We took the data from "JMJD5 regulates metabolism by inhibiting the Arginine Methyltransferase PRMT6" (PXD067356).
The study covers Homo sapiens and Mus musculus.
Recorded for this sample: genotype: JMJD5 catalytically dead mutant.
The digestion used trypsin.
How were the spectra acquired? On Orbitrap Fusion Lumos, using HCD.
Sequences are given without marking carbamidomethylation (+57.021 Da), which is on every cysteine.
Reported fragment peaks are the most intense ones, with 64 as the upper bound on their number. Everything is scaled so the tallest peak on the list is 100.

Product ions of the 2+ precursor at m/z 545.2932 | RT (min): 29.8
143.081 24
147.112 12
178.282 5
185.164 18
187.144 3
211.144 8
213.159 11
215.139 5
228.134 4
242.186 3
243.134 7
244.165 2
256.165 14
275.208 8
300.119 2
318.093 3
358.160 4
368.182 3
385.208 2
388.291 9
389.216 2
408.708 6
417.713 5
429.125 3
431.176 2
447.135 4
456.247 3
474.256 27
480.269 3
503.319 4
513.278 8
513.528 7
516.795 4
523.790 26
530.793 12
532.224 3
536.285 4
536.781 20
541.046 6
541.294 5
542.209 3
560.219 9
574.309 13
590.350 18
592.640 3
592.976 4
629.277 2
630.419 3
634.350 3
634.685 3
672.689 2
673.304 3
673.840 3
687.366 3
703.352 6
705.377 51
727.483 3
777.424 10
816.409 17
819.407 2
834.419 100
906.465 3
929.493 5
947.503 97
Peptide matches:
- [+43.0058]-VLEDSDLKK (prob. 0.65)
Matched peaks:
143.081 24 b1
147.112 12 y1
178.282 5 unknown
185.164 18 unknown
187.144 3 unknown
211.144 8 unknown
213.159 11 unknown
215.139 5 internal LE-CO
228.134 4 unknown
242.186 3 internal LK
243.134 7 internal LE
244.165 2 unknown
256.165 14 b2
275.208 8 y2
300.119 2 unknown
318.093 3 internal DSD
358.160 4 internal LED
368.182 3 unknown
385.208 2 b3
388.291 9 y3
389.216 2 unknown
408.708 6 y7-H2O^2+
417.713 5 y7^2+
429.125 3 unknown
431.176 2 internal DSDL
447.135 4 internal EDSD
456.247 3 unknown
474.256 27 y8^2+
480.269 3 unknown
503.319 4 y4
513.278 8 unknown
513.528 7 unknown
516.795 4 unknown
523.790 26 unknown
530.793 12 unknown
532.224 3 unknown
536.285 4 precursor-H2O^2+
536.781 20 precursor-NH3^2+
541.046 6 unknown
541.294 5 unknown
542.209 3 unknown
560.219 9 unknown
574.309 13 unknown
590.350 18 y5
592.640 3 unknown
592.976 4 unknown
629.277 2 unknown
630.419 3 unknown
634.350 3 unknown
634.685 3 unknown
672.689 2 unknown
673.304 3 unknown
673.840 3 unknown
687.366 3 y6-H2O
703.352 6 unknown
705.377 51 y6
727.483 3 unknown
777.424 10 unknown
816.409 17 y7-H2O
819.407 2 unknown
834.419 100 y7
906.465 3 unknown
929.493 5 y8-H2O
947.503 97 y8